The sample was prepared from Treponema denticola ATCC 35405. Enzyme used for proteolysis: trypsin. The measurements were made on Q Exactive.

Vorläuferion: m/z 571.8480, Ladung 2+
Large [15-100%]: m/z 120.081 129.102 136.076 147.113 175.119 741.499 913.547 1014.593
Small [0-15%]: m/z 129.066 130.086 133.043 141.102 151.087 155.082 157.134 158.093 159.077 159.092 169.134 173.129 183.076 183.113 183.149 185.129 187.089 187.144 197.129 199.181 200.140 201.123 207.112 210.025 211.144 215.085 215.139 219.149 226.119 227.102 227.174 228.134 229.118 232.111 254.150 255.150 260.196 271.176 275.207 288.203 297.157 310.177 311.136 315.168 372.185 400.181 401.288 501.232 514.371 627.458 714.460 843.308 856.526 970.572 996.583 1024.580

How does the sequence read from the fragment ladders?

Precursor (2+) at m/z 571.8480: neutral mass 1141.681 Da.

With water plus a proton (19.018) as the starting point, the y ladder from the C-terminus reads:
y1 175.119: +156.101 = R
y2 288.203: +113.084 = L/I
y3 401.288: +113.085 = L/I
y4 514.371: +113.083 = L/I
y5 627.458: +113.087 = L/I
y6 741.499: +114.041 = N
y7 856.526: +115.027 = D
y8 913.547: +57.021 = G
y9 1014.593: +101.046 = T
How far from the last y ion to MH+? 128.10 = K

The matching sequence is KTGDNILILR, which has a calculated mass of 1141.682 Da. The steps do not tell L from I, so the letters chosen there are not shown by the ladders.

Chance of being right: 99%
Fragment ions: 158.09 y1-NH3, 175.12 y1, 271.18 y2-NH3, 288.20 y2, 315.17 b6²⁺, 400.18 int(GDNI), 401.29 y3, 514.37 y4, 627.46 y5, 741.50 y6, 856.53 y7, 913.55 y8, 996.58 y9-H2O, 1014.59 y9